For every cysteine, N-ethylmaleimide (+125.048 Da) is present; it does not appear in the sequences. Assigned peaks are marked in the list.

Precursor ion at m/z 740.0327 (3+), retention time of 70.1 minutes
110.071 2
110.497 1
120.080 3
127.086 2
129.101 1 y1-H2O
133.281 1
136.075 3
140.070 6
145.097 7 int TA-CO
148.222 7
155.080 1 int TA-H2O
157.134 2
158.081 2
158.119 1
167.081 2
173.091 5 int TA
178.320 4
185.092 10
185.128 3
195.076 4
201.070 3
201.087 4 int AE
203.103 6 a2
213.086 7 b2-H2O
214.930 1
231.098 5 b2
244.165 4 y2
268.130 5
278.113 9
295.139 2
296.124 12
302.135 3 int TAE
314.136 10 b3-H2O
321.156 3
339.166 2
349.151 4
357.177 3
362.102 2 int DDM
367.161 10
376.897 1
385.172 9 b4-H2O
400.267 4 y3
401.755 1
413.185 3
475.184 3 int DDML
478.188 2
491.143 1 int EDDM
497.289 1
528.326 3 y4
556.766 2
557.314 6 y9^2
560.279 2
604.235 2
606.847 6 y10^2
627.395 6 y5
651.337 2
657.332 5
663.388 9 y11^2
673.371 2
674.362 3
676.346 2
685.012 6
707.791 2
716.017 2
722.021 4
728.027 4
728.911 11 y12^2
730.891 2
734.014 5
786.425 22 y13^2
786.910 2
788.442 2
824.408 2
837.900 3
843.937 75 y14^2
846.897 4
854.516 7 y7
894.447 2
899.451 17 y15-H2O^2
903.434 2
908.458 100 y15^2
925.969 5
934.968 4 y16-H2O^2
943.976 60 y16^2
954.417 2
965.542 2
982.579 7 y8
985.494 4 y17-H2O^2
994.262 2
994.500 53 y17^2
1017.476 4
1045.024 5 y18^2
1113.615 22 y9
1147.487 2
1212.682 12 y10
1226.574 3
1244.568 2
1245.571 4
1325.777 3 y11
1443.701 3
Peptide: ETTAEDDMLVMQNLVQRPK
Chance of being right: 0.99
Modified residues: none
Calculated mass: 2217.0770 Da
Precursor mass error: -0.3 ppm
Share of listed intensity explained: 71%
Bond coverage: 16 of 18
Measured neutral mass: 2217.076 Da
Order taken from the database: N13-L14, P18-K19

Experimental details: The study covers Yarrowia lipolytica and Rhodotorula toruloides. The sample: strain: IFO0880; material: cells; method: label-free data-dependent acquisition, Orbitrap Fusion Lumos. Digestion enzyme: trypsin. Spectra were acquired by HCD fragmentation.